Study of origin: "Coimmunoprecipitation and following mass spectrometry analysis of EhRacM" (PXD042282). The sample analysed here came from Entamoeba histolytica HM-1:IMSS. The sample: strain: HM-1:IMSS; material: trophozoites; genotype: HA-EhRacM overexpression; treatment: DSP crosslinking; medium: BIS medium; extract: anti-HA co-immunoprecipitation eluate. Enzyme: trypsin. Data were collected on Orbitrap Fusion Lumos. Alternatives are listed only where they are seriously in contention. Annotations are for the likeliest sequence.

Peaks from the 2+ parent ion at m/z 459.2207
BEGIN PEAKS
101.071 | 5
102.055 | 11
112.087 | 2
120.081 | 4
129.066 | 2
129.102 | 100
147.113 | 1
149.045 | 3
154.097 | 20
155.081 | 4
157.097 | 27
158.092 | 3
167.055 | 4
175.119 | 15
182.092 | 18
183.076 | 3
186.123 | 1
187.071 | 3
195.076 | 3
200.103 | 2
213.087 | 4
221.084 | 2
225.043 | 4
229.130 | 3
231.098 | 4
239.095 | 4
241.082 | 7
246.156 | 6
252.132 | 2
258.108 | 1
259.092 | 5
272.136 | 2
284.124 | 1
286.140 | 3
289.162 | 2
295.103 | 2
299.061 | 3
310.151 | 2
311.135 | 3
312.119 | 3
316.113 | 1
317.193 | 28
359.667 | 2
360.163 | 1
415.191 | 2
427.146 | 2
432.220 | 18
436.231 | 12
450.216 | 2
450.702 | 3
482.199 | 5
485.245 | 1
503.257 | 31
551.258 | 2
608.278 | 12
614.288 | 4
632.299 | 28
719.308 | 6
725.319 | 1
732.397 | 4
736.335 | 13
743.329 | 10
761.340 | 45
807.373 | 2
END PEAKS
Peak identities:
- 129.102: a(2)
- 761.340: y(7)
- 503.257: y(5)
- 632.299: y(6)
- 317.193: y(3)
- 157.097: b(2)
- 432.220: y(4)
- 175.119: y(1)
- 102.055: imm. E
- 241.082: int(EE-H2O)
- 246.156: y(2)
- 259.092: int(EE)
- 614.288: y(6)-H2O
- 231.098: int(EE-CO)
- 158.092: y(1)-NH3
- 286.140: b(3)
- 187.071: int(AD)
- 229.130: y(2)-NH3
- 450.702: precursor-NH3 2+
- 112.087: imm. R-NH3
- 252.132: y(5) 2+
- 450.216: precursor-H2O 2+
- 415.191: y(4)-NH3
- 258.108: int(ADA)
- 316.113: int(EAD)
- 485.245: y(5)-H2O
Likeliest peptide: GVEEADAAR
How sure: 0.99
Error: +2.0 ppm | Backbone bonds with an ion: 7 of 8 | Protein match: Malate dehydrogenase, putative (EHI_092450, C4LV07) | Position in protein: 26-34 | Measured neutral mass: 916.427 Da | Order taken from the database: G1-V2